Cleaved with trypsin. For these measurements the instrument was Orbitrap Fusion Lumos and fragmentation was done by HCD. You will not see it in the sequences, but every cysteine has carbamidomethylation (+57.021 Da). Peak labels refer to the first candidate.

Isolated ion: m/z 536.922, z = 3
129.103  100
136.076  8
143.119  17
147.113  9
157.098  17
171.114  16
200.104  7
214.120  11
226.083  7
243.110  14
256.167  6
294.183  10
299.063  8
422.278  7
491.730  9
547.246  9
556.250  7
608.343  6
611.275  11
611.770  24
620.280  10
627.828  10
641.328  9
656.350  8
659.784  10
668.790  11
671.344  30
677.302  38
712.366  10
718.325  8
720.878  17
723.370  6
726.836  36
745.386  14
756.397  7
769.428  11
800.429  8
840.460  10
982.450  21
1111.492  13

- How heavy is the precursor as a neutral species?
  Taking the proton mass 1.00728 off the m/z and then multiplying by 3 gives 1607.744 Da.

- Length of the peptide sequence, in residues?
  15 residues long.

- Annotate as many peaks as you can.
  y1 at 147.113, y2 at 294.183, y3 at 422.278, y5 at 608.343, y6 at 723.370, y9 at 982.450, y9(2+) at 491.730, y10 at 1111.492, y10(2+) at 556.250, y11(2+) at 620.280, y12(2+) at 677.302, y13(2+) at 726.836, b2 at 157.098, b3 at 256.167, y10-H2O(2+) at 547.246, y11-H2O(2+) at 611.275, y11-NH3(2+) at 611.770, y12-NH3(2+) at 668.790, y13-NH3(2+) at 718.325, a2 at 129.103, internal-VN at 214.120, internal-NQ at 243.110

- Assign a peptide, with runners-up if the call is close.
  GVVNQEGSDDADKFK - almost certain

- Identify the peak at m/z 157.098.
  You are looking at b2 at m/z 157.098, which corresponds to the first 2 residues (GV), charge 1+.

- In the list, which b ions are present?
  b2 and b3.